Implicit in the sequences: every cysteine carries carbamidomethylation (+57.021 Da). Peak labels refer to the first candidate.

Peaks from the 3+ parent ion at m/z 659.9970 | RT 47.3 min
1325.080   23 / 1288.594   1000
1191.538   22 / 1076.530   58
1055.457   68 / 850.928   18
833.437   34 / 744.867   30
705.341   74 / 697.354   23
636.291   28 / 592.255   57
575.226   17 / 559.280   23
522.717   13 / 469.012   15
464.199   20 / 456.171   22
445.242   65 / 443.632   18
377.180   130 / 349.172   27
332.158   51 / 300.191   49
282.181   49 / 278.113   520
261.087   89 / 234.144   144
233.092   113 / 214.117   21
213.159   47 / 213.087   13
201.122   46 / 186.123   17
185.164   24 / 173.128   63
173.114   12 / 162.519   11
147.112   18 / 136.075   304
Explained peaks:
Imm-Y: 136.075
y(1): 147.112
int. IS-28: 173.128
int. VI-28: 185.164
int. NV-28: 186.123
int. IS: 201.122
int. PD: 213.087
int. VI: 213.159
int. NV: 214.117
y(2): 234.144
b(2)-17: 261.087
b(2): 278.113
int. VIS-18: 282.181
int. VIS: 300.191
y(3): 349.172
b(3): 377.180
int. PDNE: 456.171
y(4): 464.199
b(5)-18: 559.280
y(5)-17: 575.226
y(5): 592.255
y(11)-17(2+): 636.291
int. PDNEKI: 697.354
y(6): 705.341
y(13)(2+): 744.867
y(7): 833.437
y(15)(2+): 850.928
y(9): 1076.530
y(10): 1191.538
y(11): 1288.594
First choice: YNVISLPDNEKIQDDSK (high)
Modifications: none; Molecular formula: C85H136N22O32; Mass error: +0.0 ppm; Intensity explained: 88%; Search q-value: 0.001; From protein: BDBT FKBP like N-terminal domain-containing protein (GSPATT00002579001, A0DQ62); Position in protein: 54-70; Organism: Paramecium tetraurelia; Observed mass: 1976.969 Da

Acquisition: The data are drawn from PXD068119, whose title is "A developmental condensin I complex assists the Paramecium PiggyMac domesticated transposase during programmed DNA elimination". Sample from Paramecium tetraurelia. The study asks how the Paramecium PiggyMac (Pgm) domesticated transposase and its PgmL partners are targeted during programmed DNA elimination. Proximity labelling proteomes of Pgm and PgmL4a revealed condensin I subunits, and immunoprecipitations of a developmental condensin tested its physical links to the cleavage machinery. The protein sample was treated with trypsin for digestion. Instrument = timsTOF Pro 2.